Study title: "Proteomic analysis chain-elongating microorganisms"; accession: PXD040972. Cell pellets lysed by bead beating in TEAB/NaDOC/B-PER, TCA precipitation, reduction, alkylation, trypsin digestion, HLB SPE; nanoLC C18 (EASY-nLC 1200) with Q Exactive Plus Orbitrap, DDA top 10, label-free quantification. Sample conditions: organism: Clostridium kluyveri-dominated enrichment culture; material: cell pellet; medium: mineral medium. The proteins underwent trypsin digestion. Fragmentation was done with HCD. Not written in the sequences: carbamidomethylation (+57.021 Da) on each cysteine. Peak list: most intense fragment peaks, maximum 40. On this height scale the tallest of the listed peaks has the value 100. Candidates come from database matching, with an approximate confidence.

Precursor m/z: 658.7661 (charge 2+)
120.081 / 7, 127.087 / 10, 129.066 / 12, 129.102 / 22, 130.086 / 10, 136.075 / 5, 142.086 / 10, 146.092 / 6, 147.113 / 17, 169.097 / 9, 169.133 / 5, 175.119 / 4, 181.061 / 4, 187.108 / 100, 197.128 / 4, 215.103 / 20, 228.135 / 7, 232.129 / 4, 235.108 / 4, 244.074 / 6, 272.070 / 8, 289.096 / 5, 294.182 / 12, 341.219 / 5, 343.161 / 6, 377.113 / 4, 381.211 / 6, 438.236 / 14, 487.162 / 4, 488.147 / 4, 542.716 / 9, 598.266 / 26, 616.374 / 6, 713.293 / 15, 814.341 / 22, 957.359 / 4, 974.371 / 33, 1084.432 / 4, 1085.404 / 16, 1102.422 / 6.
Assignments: 120.081 imm. F; 129.102 y1-18; 130.086 y1-17; 147.113 y1; 187.108 a2; 215.103 b2; 228.135 VQ internal; 235.108 SF internal; 289.096 QC internal; 294.182 y2; 343.161 b3; 377.113 CTD internal; 381.211 y3; 438.236 y4; 542.716 y9-18^2+; 598.266 y5; 713.293 y6; 814.341 y7; 974.371 y8; 1085.404 y9-17; 1102.422 y9
Call: DVQCTDCGSFK
Assignment confidence: almost certain
Chemical formula: C52H81N15O21S2
Calculated mass: 1315.5173 Da
Mass error: +0.3 ppm
Cleavages seen: 9 of 10
Order taken from the database: D1-V2